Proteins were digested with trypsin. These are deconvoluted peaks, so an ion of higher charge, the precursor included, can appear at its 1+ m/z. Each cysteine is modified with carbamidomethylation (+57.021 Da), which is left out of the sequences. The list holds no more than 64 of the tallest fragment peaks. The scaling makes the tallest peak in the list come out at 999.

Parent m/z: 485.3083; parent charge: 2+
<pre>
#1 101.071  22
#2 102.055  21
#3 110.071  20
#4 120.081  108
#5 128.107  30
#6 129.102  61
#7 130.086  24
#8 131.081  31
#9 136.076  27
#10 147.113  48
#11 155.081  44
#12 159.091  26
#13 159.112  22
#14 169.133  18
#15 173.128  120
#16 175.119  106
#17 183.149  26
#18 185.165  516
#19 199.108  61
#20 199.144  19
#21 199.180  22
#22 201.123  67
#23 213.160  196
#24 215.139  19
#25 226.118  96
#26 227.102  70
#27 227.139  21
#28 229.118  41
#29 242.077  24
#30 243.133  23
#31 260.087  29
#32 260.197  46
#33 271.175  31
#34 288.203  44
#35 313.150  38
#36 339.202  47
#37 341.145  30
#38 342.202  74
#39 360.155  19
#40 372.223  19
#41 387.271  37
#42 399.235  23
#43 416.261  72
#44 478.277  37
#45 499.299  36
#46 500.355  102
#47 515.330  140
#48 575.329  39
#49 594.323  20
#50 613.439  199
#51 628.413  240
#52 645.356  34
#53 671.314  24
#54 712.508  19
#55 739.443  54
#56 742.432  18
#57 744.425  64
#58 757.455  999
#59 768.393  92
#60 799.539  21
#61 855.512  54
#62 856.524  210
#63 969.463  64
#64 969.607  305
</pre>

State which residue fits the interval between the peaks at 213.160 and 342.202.
Delta = 129.042; match: glutamate (E) (residue mass 129.043).

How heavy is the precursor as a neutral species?
968.602 Da. Working: subtract the proton mass 1.00728 from the m/z, then multiply by 2.

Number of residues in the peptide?
Length: 8 residues.

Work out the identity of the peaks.
y(1) (175.119), y(2) (288.203), y(3) (416.261), y(4) (515.330), y(5) (628.413), y(6) (757.455), y(7) (856.524), b(2) (213.160), b(3) (342.202), y(2)-NH3 (271.175), y(3)-NH3 (399.235), y(6)-H2O (739.443), a(2) (185.165), parent (969.607), VE-CO internal (201.123), EL-CO internal (215.139), VE internal (229.118), EL internal (243.133), Q immonium (101.071), E immonium (102.055)

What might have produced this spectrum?
IVELVQLR, 99%

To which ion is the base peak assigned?
Assignment for m/z 757.455: y(6), i.e. the last 6 residues (ELVQLR), charge 1+.